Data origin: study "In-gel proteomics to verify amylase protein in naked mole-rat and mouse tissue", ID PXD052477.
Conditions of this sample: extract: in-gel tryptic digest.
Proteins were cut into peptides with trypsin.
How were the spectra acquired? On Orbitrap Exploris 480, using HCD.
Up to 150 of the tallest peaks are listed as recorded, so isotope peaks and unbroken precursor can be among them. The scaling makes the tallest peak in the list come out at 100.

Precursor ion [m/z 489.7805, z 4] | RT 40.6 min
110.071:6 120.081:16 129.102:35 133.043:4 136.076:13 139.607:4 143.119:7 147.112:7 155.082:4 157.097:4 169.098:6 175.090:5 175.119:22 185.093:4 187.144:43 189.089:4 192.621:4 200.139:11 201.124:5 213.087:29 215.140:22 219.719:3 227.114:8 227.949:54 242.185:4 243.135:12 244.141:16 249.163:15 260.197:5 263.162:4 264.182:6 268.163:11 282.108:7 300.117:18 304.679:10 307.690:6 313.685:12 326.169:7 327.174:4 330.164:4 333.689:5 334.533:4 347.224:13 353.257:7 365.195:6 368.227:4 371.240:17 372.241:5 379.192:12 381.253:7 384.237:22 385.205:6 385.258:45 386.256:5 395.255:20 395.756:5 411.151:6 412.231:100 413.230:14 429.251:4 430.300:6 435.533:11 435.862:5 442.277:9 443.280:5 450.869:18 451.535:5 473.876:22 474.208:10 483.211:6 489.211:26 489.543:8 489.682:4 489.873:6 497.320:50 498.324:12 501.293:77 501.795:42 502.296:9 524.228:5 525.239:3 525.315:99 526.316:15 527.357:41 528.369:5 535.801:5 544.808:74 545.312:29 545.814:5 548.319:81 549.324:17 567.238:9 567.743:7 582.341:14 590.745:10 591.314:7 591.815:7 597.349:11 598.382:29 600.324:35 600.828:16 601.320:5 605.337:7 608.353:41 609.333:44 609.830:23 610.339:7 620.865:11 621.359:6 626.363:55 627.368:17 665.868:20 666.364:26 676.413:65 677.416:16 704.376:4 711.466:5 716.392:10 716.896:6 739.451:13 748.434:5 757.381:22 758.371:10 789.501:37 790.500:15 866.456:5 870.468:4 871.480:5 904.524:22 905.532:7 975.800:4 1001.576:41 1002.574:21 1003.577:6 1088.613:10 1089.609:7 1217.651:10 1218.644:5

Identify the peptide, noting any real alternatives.
#1 SRPAITLESPDIKYPLR [0.99]

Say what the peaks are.
175.119: y1, 385.258: y3, 548.319: y4, 676.413: y5, 789.501: y6, 395.255: y6++, 904.524: y7, 1001.576: y8, 501.293: y8++, 334.533: y8+++, 1088.613: y9, 544.808: y9++, 1217.651: y10, 609.333: y10++, 665.868: y11++, 716.392: y12++, 244.141: b2, 412.231: b4, 525.315: b5, 263.162: b5++, 626.363: b6, 313.685: b6++, 739.451: b7, 368.227: y3-NH3, 535.801: y9-H2O++, 600.324: y10-H2O++, 227.114: b2-NH3, 608.353: b6-H2O, 304.679: b6-H2O++, 497.320: a5, 157.097: internal SP-CO, 169.098: internal PA, 185.093: internal SP, 187.144: internal IT-CO, 213.087: internal PD, 215.140: internal IT, 242.185: internal IK, 243.135: internal LE, 282.108: internal SPD-H2O, 300.117: internal SPD, 326.169: internal PDI, 330.164: internal LES, 136.076: imm. Y, 395.756: y6++ isotope, 413.230: b4 isotope, 498.324: a5 isotope, 501.795: y8++ isotope, 502.296: y8++ 2nd isotope, 526.316: b5 isotope, 545.312: y9++ isotope, 545.814: y9++ 2nd isotope, 549.324: y4 isotope, 600.828: y10-H2O++ isotope, 609.830: y10++ isotope, 627.368: b6 isotope, 666.364: y11++ isotope, 677.416: y5 isotope, 716.896: y12++ isotope, 790.500: y6 isotope, 905.532: y7 isotope, 1002.574: y8 isotope, 1003.577: y8 2nd isotope, 1089.609: y9 isotope, 1218.644: y10 isotope
Looks chimeric with: NIRVNC[Carbamidomethyl]LAPGLIK, charge 3, m/z 489.95; its peaks: 147.112: y1, 260.197: y2, 384.237: b3, 430.300: y4, 527.357: y5, 597.349: b5, 757.381: b6, 870.468: b7